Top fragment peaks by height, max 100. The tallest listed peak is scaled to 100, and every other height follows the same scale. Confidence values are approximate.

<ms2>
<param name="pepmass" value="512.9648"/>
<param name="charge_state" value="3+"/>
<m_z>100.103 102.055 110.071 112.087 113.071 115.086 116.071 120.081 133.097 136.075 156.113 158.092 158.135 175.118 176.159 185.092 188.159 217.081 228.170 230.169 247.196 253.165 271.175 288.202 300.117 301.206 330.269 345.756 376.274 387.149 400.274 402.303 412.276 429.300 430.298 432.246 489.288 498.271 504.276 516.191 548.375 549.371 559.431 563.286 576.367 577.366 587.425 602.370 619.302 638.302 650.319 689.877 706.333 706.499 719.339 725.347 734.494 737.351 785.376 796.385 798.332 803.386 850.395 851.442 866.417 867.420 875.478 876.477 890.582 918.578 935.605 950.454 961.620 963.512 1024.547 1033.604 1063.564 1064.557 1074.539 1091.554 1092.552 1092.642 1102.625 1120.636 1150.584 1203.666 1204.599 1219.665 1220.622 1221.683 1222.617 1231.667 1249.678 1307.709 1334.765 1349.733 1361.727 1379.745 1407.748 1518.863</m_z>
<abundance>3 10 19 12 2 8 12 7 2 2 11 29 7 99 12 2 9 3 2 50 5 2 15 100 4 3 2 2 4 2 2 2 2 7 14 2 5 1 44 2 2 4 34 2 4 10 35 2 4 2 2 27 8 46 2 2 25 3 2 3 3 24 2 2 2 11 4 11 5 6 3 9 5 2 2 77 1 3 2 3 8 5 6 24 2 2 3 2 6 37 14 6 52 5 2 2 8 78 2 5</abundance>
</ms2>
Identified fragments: 175.12 -> y1 +R, 288.20 -> y2 +L, 504.28 -> y4 +SE, 619.30 -> y5 +D, 706.33 -> y6 +S, 803.39 -> y7 +P, 950.45 -> y8 +F, 587.43 -> b1 +[TMT6plex]-K[TMT6plex], 734.49 -> b2 +F, 918.58 -> b4 +PS, 1033.60 -> b5 +D, 1120.64 -> b6 +S, 1249.68 -> b7 +E, 158.09 -> y1-NH3, 271.18 -> y2-NH3, 785.38 -> y7-H2O, 1102.63 -> b6-H2O, 1231.67 -> b7-H2O, 559.43 -> a1, 706.50 -> a2, 890.58 -> a4, 1092.64 -> a6, 1221.68 -> a7, 185.09 -> int PS, 217.08 -> int SE, 300.12 -> int PSD, 387.15 -> int PSDS, 516.19 -> int PSDSE, 102.06 -> E immonium, 112.09 -> R-NH3 immonium, 120.08 -> F immonium, 230.17 -> cleaved tag
First choice: [TMT6plex]-K[TMT6plex]FPSDSELR (confident)
PTMs: a TMT 6/10/11-plex tag on the N-terminus and a TMT 6/10/11-plex tag on K1; Molecular formula: C63[13C]8H115N15[15N]2O20; Monoisotopic mass: 1535.8713 Da; Error: +0.8 ppm; Intensity explained: 66%; Cleavages seen: 8 of 8; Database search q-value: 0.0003; Organism: Nematostella vectensis; Residues the ladder does not order: none

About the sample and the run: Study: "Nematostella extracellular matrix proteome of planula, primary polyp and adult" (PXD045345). The origin of the sample is Nematostella vectensis. Digestion was done with trypsin. Spectra from Q Exactive.